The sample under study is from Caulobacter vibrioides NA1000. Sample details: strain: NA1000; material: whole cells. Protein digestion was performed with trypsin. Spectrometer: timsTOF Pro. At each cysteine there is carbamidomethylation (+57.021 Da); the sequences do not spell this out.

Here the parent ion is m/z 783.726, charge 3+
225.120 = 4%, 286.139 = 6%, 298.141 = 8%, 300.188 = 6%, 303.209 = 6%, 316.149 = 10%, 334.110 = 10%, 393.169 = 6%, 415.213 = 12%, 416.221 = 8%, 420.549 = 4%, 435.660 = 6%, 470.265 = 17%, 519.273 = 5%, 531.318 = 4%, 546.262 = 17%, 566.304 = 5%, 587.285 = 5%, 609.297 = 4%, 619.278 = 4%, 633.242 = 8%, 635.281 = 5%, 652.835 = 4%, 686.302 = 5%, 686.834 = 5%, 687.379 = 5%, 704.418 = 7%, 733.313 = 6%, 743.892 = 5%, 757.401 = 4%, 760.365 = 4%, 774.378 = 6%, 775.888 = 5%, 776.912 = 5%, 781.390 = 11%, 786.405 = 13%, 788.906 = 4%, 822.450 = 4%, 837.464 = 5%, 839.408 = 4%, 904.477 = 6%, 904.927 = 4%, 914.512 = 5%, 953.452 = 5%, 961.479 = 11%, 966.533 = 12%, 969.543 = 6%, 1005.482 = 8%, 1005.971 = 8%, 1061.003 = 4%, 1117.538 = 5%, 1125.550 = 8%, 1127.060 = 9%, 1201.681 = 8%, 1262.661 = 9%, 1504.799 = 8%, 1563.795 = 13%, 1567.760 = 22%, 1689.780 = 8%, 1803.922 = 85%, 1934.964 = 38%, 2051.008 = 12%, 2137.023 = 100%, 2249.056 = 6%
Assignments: internal LSD-H2O = 298.141, b3 = 300.188, y2 = 303.209, internal LSD = 316.149, b4 = 415.213, y4 = 531.318, b5 = 546.262, y12++ = 687.379, y13-H2O++ = 743.892, y20++ = 1125.550, y10 = 1201.681, y13 = 1504.799, y16 = 1803.922, y17 = 1934.964, y19 = 2137.023
Match: VLSDMPMAMTAHVVYTAIDRK
Confidence: 0.99
PTMs: none | Formula: C102H169N27O30S3 | Calculated mass: 2348.1691 Da | Explained intensity: 48% | Bonds covered: 10 of 20 | From protein: beta-N-acetylhexosaminidase (CCNA_02085, A0A0H3C9G9) | Location: 212-232 | Measured neutral mass: 2348.156 Da | Order taken from the database: P6-A8, T10-A11, H12-A17, I18-D19, R20-K21